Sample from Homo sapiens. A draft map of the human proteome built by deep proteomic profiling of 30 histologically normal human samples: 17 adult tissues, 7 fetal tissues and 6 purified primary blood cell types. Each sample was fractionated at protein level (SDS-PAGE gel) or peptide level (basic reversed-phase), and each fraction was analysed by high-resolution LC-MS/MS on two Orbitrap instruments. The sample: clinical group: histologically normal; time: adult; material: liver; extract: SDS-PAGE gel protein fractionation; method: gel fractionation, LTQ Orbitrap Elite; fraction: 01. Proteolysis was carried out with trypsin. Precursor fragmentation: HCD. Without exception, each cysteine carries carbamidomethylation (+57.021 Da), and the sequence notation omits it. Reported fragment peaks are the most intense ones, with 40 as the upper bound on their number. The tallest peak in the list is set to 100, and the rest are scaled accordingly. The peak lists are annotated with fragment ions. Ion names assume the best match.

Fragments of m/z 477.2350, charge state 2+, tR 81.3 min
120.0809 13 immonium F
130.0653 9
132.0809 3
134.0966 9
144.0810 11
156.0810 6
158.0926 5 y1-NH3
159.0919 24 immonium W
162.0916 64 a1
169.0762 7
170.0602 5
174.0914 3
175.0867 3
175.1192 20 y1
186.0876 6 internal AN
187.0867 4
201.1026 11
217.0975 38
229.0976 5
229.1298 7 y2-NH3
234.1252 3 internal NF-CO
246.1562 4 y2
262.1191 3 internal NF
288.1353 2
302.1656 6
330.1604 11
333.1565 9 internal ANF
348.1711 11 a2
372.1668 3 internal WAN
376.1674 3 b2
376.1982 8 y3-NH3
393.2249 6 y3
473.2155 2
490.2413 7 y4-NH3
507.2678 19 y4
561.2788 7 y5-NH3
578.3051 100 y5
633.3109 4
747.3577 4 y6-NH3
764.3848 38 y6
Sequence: [Acetyl]-FWANFAR (confidence 0.99)
PTMs: acetylation on the N-terminus | Molecular formula: C47H60N12O10 | Theoretical neutral mass: 952.4555 Da | Error: -0.1 ppm | Cleavages seen: 6 of 6 | Species: Homo sapiens | Order taken from the database: none